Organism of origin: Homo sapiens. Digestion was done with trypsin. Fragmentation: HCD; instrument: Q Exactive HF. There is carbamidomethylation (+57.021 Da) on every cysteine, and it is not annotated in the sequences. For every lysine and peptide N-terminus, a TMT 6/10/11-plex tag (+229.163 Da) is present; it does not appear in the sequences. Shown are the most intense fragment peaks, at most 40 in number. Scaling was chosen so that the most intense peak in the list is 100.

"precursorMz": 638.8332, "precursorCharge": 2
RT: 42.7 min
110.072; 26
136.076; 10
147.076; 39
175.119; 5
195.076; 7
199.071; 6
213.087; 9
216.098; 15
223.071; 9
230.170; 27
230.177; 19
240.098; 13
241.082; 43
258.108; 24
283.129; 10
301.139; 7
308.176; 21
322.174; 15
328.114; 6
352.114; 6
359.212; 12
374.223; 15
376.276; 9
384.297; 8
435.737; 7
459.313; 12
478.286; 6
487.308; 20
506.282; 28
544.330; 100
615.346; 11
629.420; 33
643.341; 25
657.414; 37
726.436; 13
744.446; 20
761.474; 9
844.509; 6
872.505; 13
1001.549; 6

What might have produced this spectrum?
GSLGISQEEQ (confident, 99%)

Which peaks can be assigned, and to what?
147.08: y1, 216.10: int(SQ), 230.17: cleaved tag, 258.11: y2-H2O, 374.22: b2, 459.31: a3, 487.31: b3, 544.33: b4, 629.42: a5, 657.41: b5, 726.44: b6-H2O, 744.45: b6, 844.51: a7, 872.51: b7, 1001.55: b8

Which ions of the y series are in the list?
y1.

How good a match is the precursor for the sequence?
From the calculated m/z, 638.8328, an error of +0.7 ppm follows.